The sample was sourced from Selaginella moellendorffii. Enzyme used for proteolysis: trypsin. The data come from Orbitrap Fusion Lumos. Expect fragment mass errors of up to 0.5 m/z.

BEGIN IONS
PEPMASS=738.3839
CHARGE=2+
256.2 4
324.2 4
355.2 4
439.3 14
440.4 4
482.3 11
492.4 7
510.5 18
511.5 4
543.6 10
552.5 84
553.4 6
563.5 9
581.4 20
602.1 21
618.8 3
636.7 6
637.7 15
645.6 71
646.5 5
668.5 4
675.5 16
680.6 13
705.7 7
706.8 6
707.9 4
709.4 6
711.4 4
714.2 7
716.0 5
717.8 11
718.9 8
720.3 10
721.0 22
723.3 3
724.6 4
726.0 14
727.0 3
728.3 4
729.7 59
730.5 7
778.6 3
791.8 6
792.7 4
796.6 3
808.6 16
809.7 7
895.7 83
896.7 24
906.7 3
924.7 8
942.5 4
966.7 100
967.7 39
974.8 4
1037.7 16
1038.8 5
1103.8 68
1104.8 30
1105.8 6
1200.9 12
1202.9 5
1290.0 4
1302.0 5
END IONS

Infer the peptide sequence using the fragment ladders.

The neutral mass of the precursor (m/z 738.3839, 2+) is 1474.753 Da.

y-ion series, C-terminus onward, starting at 19.018 (water plus a proton):
y(n) 439.3: +420.3 = a gap, left open
y(n) 552.5: +113.2 = L/I
y(n) 680.6: +128.1 = K/Q
y(n) 808.6: +128.0 = K/Q
y(n) 895.7: +87.1 = S
y(n) 966.7: +71.0 = A
y(n) 1103.8: +137.1 = H
y(n) 1202.9: +99.1 = V
y(n) 1290.0: +87.1 = S
MH+ minus the last y ion: 185.8 = maybe W, or A + D, or E + G, or S + V; order not shown

b ions, from the N-terminus, starting at a proton (1.007):
b(n) 510.5: +509.5 = a gap, left open
b(n) 581.4: +70.9 = A
b(n) 668.5: +87.1 = S
b(n) 796.6: +128.1 = K/Q
b(n) 924.7: +128.1 = K/Q
b(n) 1037.7: +113.0 = L/I
b(n) 1200.9: +163.2 = Y
Whole peptide (MH+, less water) minus the last b ion: 256.8 = maybe A + W, or E + K/Q, or R + T; order not shown

That gives [gap 185.8]SVHAS(K/Q)(K/Q)LY[gap 256.8]; these steps do not settle the rest. Mass does not tell L from I, so L stands for either.

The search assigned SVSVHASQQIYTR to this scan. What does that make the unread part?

185.8 Da is SV, whose residues add up to 186.100.
256.8 Da is TR, whose residues add up to 257.149.
Calculated mass 1474.753 Da; observed 1474.753 Da.

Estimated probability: 0.99
Assigned peaks:
966.7 → y8
552.5 → y4
895.7 → y7
645.6 → y11(2+)
1103.8 → y9
729.7 → precursor-18(2+)
967.7 → y8 iso1
1104.8 → y9 iso1
896.7 → y7 iso1
602.1 → y10(2+)
581.4 → b6
510.5 → b5
1037.7 → b10
808.6 → y6
439.3 → y3
680.6 → y5
1200.9 → b11
543.6 → y9-18(2+)
563.5 → b6-18
924.7 → b9
492.4 → b5-18
809.7 → y6 iso1
1202.9 → y10
1038.8 → b10 iso1
440.4 → y3 iso1
668.5 → b7
511.5 → b5 iso1
1290.0 → y11
796.6 → b8
778.6 → b8-18
906.7 → b9-18